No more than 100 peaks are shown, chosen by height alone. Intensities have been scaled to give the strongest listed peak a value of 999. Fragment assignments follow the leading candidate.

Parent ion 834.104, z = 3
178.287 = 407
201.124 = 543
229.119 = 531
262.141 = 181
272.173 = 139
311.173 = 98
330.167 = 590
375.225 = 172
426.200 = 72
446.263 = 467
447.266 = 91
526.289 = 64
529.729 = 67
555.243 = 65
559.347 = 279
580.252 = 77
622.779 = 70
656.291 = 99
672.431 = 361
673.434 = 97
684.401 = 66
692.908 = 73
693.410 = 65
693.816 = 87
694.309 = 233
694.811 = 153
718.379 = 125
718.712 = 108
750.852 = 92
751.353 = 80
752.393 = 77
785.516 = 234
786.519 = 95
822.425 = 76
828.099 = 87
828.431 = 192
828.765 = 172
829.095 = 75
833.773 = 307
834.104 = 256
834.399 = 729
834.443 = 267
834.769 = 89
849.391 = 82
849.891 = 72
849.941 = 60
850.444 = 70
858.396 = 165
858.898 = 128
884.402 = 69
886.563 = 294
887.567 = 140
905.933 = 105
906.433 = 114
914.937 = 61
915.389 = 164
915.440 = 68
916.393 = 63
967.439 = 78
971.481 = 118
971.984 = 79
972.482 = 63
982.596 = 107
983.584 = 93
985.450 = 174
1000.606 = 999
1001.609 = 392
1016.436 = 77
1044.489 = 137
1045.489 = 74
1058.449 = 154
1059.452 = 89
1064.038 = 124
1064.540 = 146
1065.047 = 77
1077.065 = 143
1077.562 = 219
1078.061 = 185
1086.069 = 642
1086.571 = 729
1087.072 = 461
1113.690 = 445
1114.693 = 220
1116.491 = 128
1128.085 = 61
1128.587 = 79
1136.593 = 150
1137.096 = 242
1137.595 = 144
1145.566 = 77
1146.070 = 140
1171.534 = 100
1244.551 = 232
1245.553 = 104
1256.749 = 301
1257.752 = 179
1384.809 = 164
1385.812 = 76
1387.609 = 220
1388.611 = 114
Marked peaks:
y2: 262.141
y3: 375.225
y4: 446.263
y5: 559.347
y6: 672.431
y7: 785.516
y8: 886.563
y9: 1000.606
y10: 1113.690
y11: 1256.749
y12: 1384.809
y12^2: 692.908
y19^2: 1086.069
y20^2: 1136.593
b2: 229.119
b3: 330.167
b5: 526.289
b8: 884.402
b9: 985.450
b10: 1116.491
b11: 1244.551
b12: 1387.609
y9-H2O: 982.596
y9-NH3: 983.584
y12-NH3^2: 684.401
y19-H2O^2: 1077.065
y19-NH3^2: 1077.562
y20-NH3^2: 1128.085
b9-H2O: 967.439
a2: 201.124
prec-H2O^3: 828.099
prec-NH3^3: 828.431
prec^3: 834.104
int PVN: 311.173
int PVND: 426.200
int PVNDE: 555.243
int PVNDET: 656.291
y4 13C: 447.266
y6 13C: 673.434
y12^2 13C: 693.410
y7 13C: 786.519
prec-NH3^3 13C: 828.765
prec-NH3^3 13C2: 829.095
prec^3 13C: 834.443
y8 13C: 887.567
y9 13C: 1001.609
y19-NH3^2 13C: 1078.061
y19^2 13C: 1086.571
y19^2 13C2: 1087.072
y10 13C: 1114.693
y20-NH3^2 13C: 1128.587
y20^2 13C: 1137.096
y20^2 13C2: 1137.595
b11 13C: 1245.553
y11 13C: 1257.752
y12 13C: 1385.812
b12 13C: 1388.611
Best hit: DITPVNDETMQE(me)INTLLIALDK, probability 90%
Mods: methylation on E12
Elemental formula: C108H182N26O39S
Monoisotopic mass: 2499.2778 Da
Bonds covered: 16 of 21
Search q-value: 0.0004
Order taken from the database: D1-I2, P4-V5, N6-E8, D21-K22

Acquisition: The origin of the sample is Escherichia coli. Conditions of this sample: fraction: peptide SEC fraction 7. Digestion of the proteins employed trypsin. Instrument = Orbitrap Fusion Lumos; fragmentation = HCD.